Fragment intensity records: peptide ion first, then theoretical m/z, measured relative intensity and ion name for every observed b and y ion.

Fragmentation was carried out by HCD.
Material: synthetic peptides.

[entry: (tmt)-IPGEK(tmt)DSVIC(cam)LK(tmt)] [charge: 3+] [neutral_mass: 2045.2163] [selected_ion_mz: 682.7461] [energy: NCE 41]
mz	Relative intensity (%)	annotation
343.25	100	b1
376.28	51	y1
440.31	2	b2
489.36	28	y2
497.33	3	b3
549.83	30	b6++
593.35	20	b7++
626.37	6	b4
642.88	14	b8++
649.39	58	y3
699.42	10	b9++
710.93	8	y8++
762.47	39	y4
775.45	7	y9++
779.44	5	b10++
803.97	10	y10++
852.49	94	y11++
861.54	10	y5
948.57	29	y6
1063.60	11	y7
1098.66	4	b6
1284.76	2	b8
//

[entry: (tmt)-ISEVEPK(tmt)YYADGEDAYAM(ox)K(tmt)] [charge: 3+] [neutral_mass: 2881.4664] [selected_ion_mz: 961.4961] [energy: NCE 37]
mz	Relative intensity (%)	annotation
343.25	71	b1
376.28	67	y1
430.29	24	b2
523.31	6	y2
559.33	78	b3
594.35	14	y3
621.38	49	b7++
658.40	55	b4
702.91	39	b8++
757.41	4	y4
784.44	33	b9++
787.44	96	b5
819.96	20	b10++
828.45	20	y5
877.47	100	b11++
905.98	10	b12++
943.48	6	y6
970.51	12	b13++
1028.02	45	b14++
1048.52	8	y14++
1063.54	18	b15++
1129.54	10	y8
1145.07	10	b16++
1180.59	22	b17++
//

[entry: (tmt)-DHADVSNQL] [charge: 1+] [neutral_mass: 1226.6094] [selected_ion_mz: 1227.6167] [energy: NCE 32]
mz	Relative intensity (%)	annotation
345.20	22	b1
482.26	24	b2
553.29	22	b3
668.32	100	b4
767.39	33	b5
854.42	11	b6
883.43	11	y8
968.46	21	b7
1096.52	19	b8
//

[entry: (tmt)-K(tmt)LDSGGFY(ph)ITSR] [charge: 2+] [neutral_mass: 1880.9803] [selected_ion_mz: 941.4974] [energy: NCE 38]
mz	Relative intensity (%)	annotation
175.12	71	y1
262.15	36	y2
363.20	28	y3
476.28	12	y4
508.81	11	b6++
582.34	38	b7++
587.43	68	b1
700.51	17	b2
703.86	51	b8++
719.31	4	y5
760.40	9	b9++
810.93	2	b10++
815.54	100	b3
854.44	6	b11++
866.38	3	y6
902.57	6	b4
923.40	11	y7
959.59	5	b5
980.42	11	y8
1016.61	5	b6
1067.46	60	y9
1163.68	6	b7
1182.48	7	y10
1295.57	8	y11
1406.71	3	b8
1519.80	1	b9
1707.88	2	b11
//

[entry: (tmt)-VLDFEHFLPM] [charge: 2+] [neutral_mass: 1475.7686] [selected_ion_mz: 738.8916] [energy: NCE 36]
mz	Relative intensity (%)	annotation
150.06	1	y1
247.11	43	y2
329.24	4	b1
360.20	4	y3
442.32	3	b2
485.76	100	b6++
557.35	23	b3
559.30	11	b7++
615.84	1	b8++
704.42	11	b4
833.46	75	b5
970.52	11	b6
1117.59	3	b7
//

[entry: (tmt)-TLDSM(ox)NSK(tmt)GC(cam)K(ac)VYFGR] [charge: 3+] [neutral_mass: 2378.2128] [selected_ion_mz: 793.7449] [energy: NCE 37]
mz	Relative intensity (%)	annotation
175.12	33	y1
232.14	16	y2
331.22	41	b1
379.21	21	y3
444.30	23	b2
542.27	26	y4
559.33	100	b3
641.34	14	y5
646.36	20	b4
676.37	4	b8++
693.38	16	y9++
736.90	11	y10++
784.89	7	b10++
793.40	17	b5
793.92	19	y11++
811.45	18	y6
869.95	14	b11++
910.95	9	y13++
919.48	7	b12++
971.48	8	y7
1028.50	30	y8
//

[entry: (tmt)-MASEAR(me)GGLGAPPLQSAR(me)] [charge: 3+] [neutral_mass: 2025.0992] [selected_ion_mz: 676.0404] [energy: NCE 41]
mz	Relative intensity (%)	annotation
189.13	53	y1
260.17	4	y2
343.20	8	y6++
347.20	4	y3
361.21	15	b1
391.73	21	y7++
432.25	11	b2
445.24	3	b6++
475.26	9	y4
502.26	2	b8++
519.28	12	b3
587.32	28	b10++
588.35	8	y5
622.83	100	b11++
648.32	30	b4
654.38	4	y13++
671.36	21	b12++
685.40	25	y6
689.90	26	y14++
719.36	14	b5
719.89	5	b13++
776.43	15	b14++
782.45	43	y7
797.94	3	y16++
833.46	13	y17++
840.46	5	b15++
853.49	7	y8
910.51	21	y9
1023.59	3	y10
1080.62	5	y11
1137.64	15	y12
1244.66	6	b11
//

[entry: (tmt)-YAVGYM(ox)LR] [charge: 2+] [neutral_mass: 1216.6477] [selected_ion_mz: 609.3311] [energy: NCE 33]
mz	Relative intensity (%)	annotation
175.12	79	y1
288.20	12	y2
393.23	100	b1
464.27	34	b2
563.34	49	b3
620.36	54	b4
655.32	23	y5
754.39	14	y6
783.42	77	b5
825.43	24	y7
930.46	42	b6
//

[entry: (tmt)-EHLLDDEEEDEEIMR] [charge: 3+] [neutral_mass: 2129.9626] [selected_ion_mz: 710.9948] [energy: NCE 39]
mz	Relative intensity (%)	annotation
175.12	15	y1
248.64	19	b2++
305.18	18	b3++
306.16	8	y2
359.21	24	b1
419.24	31	y3
476.75	26	b6++
496.27	100	b2
541.27	6	b7++
548.29	9	y4
605.79	4	b8++
609.36	38	b3
677.33	22	y5
722.44	7	b4
792.36	16	y6
837.47	8	b5
921.40	15	y7
952.49	4	b6
1050.44	13	y8
1081.54	5	b7
1179.48	7	y9
1294.51	5	y10
1409.54	6	y11
//

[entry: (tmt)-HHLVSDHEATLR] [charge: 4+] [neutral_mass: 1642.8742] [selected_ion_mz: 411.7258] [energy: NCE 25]
mz	Relative intensity (%)	annotation
175.12	25	y1
184.12	5	b1++
195.13	2	y3++
252.65	52	b2++
288.20	10	y2
309.19	32	b3++
352.52	38	b7+++
358.72	18	b4++
363.70	25	y6++
367.23	80	b1
380.87	2	y10+++
389.25	38	y3
395.54	52	b8+++
402.24	5	b5++
419.22	15	b9+++
426.56	43	y11+++
459.75	62	b6++
460.29	75	y4
464.73	45	y8++
504.29	48	b2
514.26	100	y9++
528.28	30	b7++
570.80	30	y10++
589.33	50	y5
617.37	5	b3
726.39	5	y6
918.50	5	b6
928.45	5	y8
//

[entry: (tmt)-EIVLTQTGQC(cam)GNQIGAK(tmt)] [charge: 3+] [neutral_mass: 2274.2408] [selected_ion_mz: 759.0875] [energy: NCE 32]
mz	Relative intensity (%)	annotation
359.21	6	b1
376.28	28	y1
447.31	11	y2
472.30	10	b2
504.33	100	y3
571.37	23	b3
617.42	37	y4
684.45	29	b4
745.48	13	y5
785.50	22	b5
913.56	26	b6
916.54	18	y7
1014.60	23	b7
1071.62	9	b8
1076.57	8	y8
1199.68	22	b9
1359.71	13	b10
1362.70	6	y11
//